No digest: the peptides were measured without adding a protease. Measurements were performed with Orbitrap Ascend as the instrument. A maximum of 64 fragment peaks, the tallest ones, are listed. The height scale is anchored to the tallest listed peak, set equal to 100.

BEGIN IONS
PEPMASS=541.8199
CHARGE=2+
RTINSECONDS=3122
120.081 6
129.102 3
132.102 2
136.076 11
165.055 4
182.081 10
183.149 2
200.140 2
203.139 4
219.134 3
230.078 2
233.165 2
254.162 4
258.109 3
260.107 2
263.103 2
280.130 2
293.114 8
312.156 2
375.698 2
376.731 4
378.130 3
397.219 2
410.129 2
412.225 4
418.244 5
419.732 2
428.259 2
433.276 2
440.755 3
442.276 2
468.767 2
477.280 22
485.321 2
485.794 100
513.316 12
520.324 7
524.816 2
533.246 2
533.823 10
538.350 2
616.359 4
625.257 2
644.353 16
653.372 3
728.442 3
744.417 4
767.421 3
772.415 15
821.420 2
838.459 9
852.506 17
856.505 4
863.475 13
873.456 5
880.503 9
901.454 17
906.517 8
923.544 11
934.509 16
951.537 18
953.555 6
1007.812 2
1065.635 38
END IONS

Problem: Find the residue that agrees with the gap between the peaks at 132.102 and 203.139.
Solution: The two peaks differ by 71.037; this matches alanine (A), residue mass 71.037.

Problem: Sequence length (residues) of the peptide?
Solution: Its length is 10 residues.

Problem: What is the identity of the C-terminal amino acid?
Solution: It is leucine or isoleucine (L/I).

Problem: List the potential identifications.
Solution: RPKGVDNLAL
Match confidence: near certain, 99%

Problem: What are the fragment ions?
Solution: [(132.102, "y(1)"), (203.139, "y(2)"), (254.162, "b(2)"), (538.350, "b(5)"), (653.372, "b(6)"), (767.421, "b(7)"), (880.503, "b(8)"), (440.755, "b(8) 2+"), (951.537, "b(9)"), (375.698, "b(7)-NH3 2+"), (863.475, "b(8)-NH3"), (934.509, "b(9)-NH3"), (852.506, "a(8)"), (923.544, "a(9)")]